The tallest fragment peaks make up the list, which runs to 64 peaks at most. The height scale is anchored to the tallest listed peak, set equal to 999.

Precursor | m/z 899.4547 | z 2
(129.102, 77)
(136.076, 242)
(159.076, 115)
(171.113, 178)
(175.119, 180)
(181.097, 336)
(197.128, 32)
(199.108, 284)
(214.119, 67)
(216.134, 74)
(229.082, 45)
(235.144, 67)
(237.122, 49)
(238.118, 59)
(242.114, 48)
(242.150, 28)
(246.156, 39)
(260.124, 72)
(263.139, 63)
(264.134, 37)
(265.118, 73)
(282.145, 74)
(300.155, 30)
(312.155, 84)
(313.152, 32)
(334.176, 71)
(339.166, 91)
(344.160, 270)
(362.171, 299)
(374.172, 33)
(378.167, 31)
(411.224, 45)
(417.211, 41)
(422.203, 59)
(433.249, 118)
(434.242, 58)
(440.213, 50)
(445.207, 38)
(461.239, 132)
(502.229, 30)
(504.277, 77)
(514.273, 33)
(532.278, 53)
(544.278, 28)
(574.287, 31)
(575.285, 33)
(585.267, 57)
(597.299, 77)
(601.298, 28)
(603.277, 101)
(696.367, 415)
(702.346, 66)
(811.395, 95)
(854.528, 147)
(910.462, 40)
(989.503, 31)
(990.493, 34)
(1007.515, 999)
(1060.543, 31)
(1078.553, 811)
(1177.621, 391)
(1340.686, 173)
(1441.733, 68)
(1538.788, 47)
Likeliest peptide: TGTPTYVAPVDVYSTAR
Match probability: 99%
Could also be: none
Chemical formula: C80H124N20O27
Monoisotopic mass: 1796.8945 Da
Precursor error: +0.2 ppm
Share of listed intensity explained: 85%
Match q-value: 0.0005
Peptide ends: one end was not made by the enzyme
Order not fixed by the main ion series: T1-G2, Y13-T15
What each peak is:
1007.52  y9
1078.55  y10
696.37  y6
1177.62  y11
181.10  int. TP-H2O
362.17  int. PTY
199.11  int. TP
344.16  int. PTY-H2O
136.08  imm Y
175.12  y1
171.11  int. VA
1340.69  y12
461.24  int. PTYV
159.08  b2
603.28  b6-H2O
811.40  y7
339.17  b4-H2O
312.16  int. PVD
597.30  y5
282.15  int. TPT-H2O
265.12  int. TY
260.12  b3
334.18  int. YVA
1441.73  y13
235.14  int. YV-CO
702.35  b7-H2O
263.14  int. YV
532.28  int. PTYVA
440.21  b5-H2O
237.12  int. TY-CO
242.11  b3-H2O
1538.79  y14
411.22  int. PVDV
417.21  y4-NH3
910.46  y8
246.16  y2
990.49  y9-NH3
197.13  int. PV
378.17  int. DVY
574.29  int. PVDVY
1060.54  y10-H2O
989.50  y9-H2O
300.16  int. TPT

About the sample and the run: The sample under study is from Arabidopsis thaliana. The sample: genotype: FER-GFP transgenic; treatment: FER-GFP pull-down. The proteins underwent trypsin digestion. The mass spectrometer used was Q Exactive Plus, with HCD as the fragmentation method.